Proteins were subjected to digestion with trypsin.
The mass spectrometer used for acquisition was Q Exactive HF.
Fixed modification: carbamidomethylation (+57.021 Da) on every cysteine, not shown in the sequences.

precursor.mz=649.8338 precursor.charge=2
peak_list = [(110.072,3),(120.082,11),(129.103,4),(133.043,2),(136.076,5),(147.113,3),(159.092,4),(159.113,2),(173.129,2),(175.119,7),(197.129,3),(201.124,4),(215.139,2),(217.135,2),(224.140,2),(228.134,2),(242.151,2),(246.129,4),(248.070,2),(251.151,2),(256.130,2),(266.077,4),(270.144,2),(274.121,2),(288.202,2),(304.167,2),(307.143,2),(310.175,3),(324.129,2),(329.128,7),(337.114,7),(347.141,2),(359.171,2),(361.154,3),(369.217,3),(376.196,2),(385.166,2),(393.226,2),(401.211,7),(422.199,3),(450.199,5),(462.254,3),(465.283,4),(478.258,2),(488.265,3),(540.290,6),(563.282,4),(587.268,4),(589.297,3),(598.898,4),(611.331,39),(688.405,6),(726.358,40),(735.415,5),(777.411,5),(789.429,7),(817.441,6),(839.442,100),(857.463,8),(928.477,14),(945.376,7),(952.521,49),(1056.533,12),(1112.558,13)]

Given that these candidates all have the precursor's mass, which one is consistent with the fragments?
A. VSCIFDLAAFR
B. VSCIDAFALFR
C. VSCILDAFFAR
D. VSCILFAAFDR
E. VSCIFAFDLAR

The answer is VSCILDAFFAR, option C.

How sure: very high, 99%
Fragment assignments: 120.08 [imm F]; 133.04 [imm C(cam)]; 159.11 [a2]; 175.12 [y1]; 246.13 [internal CI-CO]; 248.07 [internal SC]; 274.12 [internal CI]; 329.13 [b3-H2O]; 347.14 [b3]; 361.15 [internal SCI]; 376.20 [y3-NH3]; 393.23 [y3]; 540.29 [y4]; 611.33 [y5]; 726.36 [y6]; 839.44 [y7]; 952.52 [y8]; 1112.56 [y9]